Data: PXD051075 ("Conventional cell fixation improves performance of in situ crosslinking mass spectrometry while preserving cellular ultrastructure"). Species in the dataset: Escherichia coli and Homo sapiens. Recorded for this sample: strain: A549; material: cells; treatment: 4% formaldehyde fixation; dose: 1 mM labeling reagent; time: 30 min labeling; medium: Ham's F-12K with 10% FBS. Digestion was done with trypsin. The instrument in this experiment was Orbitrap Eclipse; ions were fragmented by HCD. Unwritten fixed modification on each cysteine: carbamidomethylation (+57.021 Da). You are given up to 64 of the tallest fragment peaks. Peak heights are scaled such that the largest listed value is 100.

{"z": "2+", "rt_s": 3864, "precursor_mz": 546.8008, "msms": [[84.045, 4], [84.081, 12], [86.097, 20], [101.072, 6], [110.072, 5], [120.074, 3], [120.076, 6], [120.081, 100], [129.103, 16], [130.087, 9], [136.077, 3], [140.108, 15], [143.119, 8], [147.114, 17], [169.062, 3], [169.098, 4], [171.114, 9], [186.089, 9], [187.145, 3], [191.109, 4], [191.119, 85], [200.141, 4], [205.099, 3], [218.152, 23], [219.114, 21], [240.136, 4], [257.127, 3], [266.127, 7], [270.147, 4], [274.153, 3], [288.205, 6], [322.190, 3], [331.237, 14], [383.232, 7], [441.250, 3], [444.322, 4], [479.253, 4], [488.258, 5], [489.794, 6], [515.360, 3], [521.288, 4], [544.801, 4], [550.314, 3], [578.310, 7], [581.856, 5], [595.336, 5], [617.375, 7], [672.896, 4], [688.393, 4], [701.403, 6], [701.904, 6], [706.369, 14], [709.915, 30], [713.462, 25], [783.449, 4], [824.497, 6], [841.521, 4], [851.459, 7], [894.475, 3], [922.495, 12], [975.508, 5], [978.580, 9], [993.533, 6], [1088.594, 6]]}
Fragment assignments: [(147.114, "y1"), (688.393, "y5"), (851.459, "y6"), (922.495, "y7"), (993.533, "y8"), (171.114, "b2"), (129.103, "y1-18"), (130.087, "y1-17"), (143.119, "a2"), (84.045, "imm(E-18)"), (84.081, "imm(K-17)"), (86.097, "imm(L/I)"), (136.077, "imm(Y)")]
Likeliest peptide: VAAYDK[+56.0262]LEK (75%) / none of these (25%)